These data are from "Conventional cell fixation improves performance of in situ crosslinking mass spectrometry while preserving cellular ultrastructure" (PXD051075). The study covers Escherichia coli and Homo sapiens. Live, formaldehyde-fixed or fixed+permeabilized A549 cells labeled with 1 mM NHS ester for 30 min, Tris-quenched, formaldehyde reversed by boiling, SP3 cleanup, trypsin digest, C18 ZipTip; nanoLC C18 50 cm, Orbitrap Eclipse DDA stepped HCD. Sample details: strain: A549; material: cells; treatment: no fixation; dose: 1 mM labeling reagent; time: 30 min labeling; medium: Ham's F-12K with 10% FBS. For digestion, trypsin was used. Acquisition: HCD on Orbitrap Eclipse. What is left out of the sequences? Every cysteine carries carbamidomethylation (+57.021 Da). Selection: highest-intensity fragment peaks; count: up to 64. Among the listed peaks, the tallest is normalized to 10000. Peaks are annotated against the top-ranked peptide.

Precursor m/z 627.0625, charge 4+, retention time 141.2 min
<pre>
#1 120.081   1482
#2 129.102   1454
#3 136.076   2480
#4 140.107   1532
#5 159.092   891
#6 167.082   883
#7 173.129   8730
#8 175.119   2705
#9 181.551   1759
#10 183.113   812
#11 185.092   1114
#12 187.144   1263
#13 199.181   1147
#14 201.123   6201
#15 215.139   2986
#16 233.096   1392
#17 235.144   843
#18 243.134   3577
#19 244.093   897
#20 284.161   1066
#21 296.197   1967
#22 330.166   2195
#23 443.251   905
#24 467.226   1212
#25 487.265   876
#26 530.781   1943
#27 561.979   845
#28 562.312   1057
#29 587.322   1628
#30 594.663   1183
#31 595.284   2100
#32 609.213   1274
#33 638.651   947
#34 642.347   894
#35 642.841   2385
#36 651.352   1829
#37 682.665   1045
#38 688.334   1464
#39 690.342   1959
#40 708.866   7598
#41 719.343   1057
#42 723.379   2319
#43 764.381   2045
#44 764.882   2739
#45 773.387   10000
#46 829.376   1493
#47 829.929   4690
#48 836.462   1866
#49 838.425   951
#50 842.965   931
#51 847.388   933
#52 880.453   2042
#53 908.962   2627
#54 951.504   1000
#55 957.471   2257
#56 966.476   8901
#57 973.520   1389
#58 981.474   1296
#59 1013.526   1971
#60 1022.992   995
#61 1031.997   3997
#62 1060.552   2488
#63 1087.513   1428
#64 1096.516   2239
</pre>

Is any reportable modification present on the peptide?
Yes, the peptide carries deamidation on N6.

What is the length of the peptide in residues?
It has 21 residues.

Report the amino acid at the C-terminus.
Arginine, written R.

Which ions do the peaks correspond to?
175.119,y_1 +R
467.226,y_3 +YE
595.284,y_4 +Q
723.379,y_5 +K
836.462,y_6 +L
973.520,y_7 +H
487.265,y_7^2
1060.552,y_8 +S
530.781,y_8^2
587.322,y_9^2 +L
651.352,y_10^2 +Q
708.866,y_11^2 +D
773.387,y_12^2 +E
829.929,y_13^2 +L
880.453,y_14^2 +T
908.962,y_15^2 +G
966.476,y_16^2 +N[Deamidated]
1031.997,y_17^2 +M
688.334,y_17^3
1096.516,y_18^2 +E
201.123,b_2 +IS
443.251,b_4 +IE
847.388,b_8
642.347,y_10-H2O^2
642.841,y_10-NH3^2
764.381,y_12-H2O^2
957.471,y_16-H2O^2
1022.992,y_17-H2O^2
1087.513,y_18-H2O^2
183.113,b_2-H2O
296.197,b_3-H2O
829.376,b_8-H2O
173.129,a_2
187.144,internal-TL-CO
215.139,internal-TL
243.134,internal-IE
244.093,internal-DQ
330.166,internal-SIE
136.076,immonium Y
764.882,y_12-H2O^2 iso1

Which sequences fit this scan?
ISIEMN[Deamidated]GTLEDQLSHLKQYER
How sure: almost certain, 98%

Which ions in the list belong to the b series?
b2, b4 and b8.